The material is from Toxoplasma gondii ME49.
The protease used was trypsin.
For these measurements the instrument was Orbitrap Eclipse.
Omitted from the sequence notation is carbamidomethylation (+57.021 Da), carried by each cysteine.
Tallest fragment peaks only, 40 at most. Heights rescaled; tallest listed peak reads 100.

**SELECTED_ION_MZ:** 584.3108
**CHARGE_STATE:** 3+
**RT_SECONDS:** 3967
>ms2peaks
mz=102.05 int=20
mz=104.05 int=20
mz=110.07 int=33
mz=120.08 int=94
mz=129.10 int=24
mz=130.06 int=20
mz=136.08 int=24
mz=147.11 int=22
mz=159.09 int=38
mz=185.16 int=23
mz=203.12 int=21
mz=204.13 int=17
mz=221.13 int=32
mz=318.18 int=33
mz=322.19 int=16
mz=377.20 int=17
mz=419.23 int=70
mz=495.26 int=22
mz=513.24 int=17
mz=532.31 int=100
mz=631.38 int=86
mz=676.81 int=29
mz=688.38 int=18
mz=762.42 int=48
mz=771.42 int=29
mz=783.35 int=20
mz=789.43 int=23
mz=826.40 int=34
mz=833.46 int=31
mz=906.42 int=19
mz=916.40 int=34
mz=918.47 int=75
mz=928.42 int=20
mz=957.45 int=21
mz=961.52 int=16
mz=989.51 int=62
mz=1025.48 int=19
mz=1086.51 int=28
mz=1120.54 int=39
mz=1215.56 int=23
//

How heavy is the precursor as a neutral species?
1749.911 Da, obtained as 3 × (m/z − 1.00728).

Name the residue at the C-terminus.
That is lysine (K).

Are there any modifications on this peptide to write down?
Modifications to report: none.

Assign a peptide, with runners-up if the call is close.
1. FRIPSSTEAMVITNGK (almost certain, 99%)

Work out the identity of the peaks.
m/z 102.05: imm. E
m/z 104.05: imm. M
m/z 120.08: imm. F
m/z 129.10: y1-H2O
m/z 147.11: y1
m/z 204.13: y2
m/z 318.18: y3
m/z 419.23: y4
m/z 495.26: b9^2
m/z 532.31: y5
m/z 631.38: y6
m/z 688.38: b6
m/z 762.42: y7
m/z 771.42: b7-H2O
m/z 789.43: b7
m/z 833.46: y8
m/z 918.47: b8
m/z 989.51: b9
m/z 1120.54: b10

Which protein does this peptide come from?
Transmembrane protein (TGME49_226580, S8G616), residues 172 to 187.

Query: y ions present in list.
y1, y2, y3, y4, y5, y6, y7 and y8.

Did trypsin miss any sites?
1, C-terminal to R2.